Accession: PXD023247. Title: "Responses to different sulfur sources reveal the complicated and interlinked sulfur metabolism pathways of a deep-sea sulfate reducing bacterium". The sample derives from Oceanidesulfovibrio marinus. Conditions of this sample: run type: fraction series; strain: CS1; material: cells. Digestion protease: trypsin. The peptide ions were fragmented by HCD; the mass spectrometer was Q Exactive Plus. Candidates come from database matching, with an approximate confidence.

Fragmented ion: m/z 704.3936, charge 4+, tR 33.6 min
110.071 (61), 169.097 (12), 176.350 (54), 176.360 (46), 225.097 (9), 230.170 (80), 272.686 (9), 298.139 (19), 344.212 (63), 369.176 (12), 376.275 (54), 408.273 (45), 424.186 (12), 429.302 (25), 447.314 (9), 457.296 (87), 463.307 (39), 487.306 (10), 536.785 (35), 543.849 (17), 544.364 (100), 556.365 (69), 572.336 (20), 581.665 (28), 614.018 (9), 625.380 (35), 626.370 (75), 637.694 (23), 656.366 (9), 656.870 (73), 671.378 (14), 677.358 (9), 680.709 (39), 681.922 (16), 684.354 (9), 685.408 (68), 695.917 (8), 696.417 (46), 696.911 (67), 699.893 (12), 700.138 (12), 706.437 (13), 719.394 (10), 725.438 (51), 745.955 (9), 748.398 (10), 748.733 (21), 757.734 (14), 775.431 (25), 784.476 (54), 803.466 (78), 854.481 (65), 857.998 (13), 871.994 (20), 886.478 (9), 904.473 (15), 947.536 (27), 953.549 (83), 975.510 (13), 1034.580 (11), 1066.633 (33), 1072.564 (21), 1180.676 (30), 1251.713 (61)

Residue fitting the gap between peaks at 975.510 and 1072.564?
The spacing of 97.054 matches proline (P), whose residue mass is 97.053.

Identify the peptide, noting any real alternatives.
[+229.1629]-K[+229.1629]LDASIYLQDHPAEAC[+57.0215]PAK[+229.1629], 0.99

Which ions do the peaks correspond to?
y(1) 376.28, y(2) 447.31, y(3) 544.36, y(3)^2+ 272.69, y(5) 775.43, y(6) 904.47, y(7) 975.51, y(8) 1072.56, y(8)^2+ 536.79, b(3)^2+ 408.27, b(5)^2+ 487.31, b(6)^2+ 543.85, b(7)^2+ 625.38, b(8)^2+ 681.92, b(9)^2+ 745.96, b(10)^2+ 803.47, b(11)^2+ 871.99, b(11)^3+ 581.67, b(12)^3+ 614.02, b(13)^3+ 637.69, b(14)^3+ 680.71, b(16)^3+ 757.73, y(2)-18 429.30, precursor-18^4+ 699.89, precursor-17^4+ 700.14, int(PAE) 298.14, int(PAEA) 369.18, immonium H 110.07, whole tag 230.17

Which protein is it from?
Alkyl hydroperoxide reductase C (DQK91_12665, A0A6P1ZEE0), residues 173 to 191.

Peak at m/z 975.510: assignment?
m/z 975.510 corresponds to y(7), i.e. the last 7 residues (AEACPAK), charge 1+.

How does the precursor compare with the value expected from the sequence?
Calculated m/z 704.3911 implies an error of +3.5 ppm.

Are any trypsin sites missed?
Cleavage did not occur after K1; the total is 1.